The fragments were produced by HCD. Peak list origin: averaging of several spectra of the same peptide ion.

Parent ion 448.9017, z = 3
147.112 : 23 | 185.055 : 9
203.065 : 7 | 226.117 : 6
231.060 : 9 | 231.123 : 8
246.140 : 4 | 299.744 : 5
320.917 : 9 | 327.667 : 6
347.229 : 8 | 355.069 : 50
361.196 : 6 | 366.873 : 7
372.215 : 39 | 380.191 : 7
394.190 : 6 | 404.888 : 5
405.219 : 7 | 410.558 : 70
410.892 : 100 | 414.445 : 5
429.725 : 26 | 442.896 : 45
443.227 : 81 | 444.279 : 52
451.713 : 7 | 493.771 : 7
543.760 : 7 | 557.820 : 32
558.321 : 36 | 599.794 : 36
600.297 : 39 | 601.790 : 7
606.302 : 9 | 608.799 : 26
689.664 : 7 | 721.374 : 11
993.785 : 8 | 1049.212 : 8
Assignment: DDKKHYNPSLK
Conf.: 0.99
Also possible: -
Modified residues: none | Chemical formula: C59H93N17O19 | Matched intensity: 75%
What each peak is:
m/z 410.89: y10+++ iso1
m/z 443.23: prec-NH3+++
m/z 410.56: y10+++
m/z 444.28: y4+
m/z 442.90: prec-H2O+++
m/z 372.22: y9+++
m/z 600.30: b10++ iso1
m/z 558.32: y5+
m/z 599.79: b10++
m/z 557.82: y9++
m/z 429.73: y7++
m/z 147.11: y1+
m/z 231.06: b2+
m/z 606.30: b5-H2O+
m/z 347.23: y3+
m/z 203.07: a2+
m/z 493.77: y8++
m/z 394.19: b6++
m/z 361.20: y6++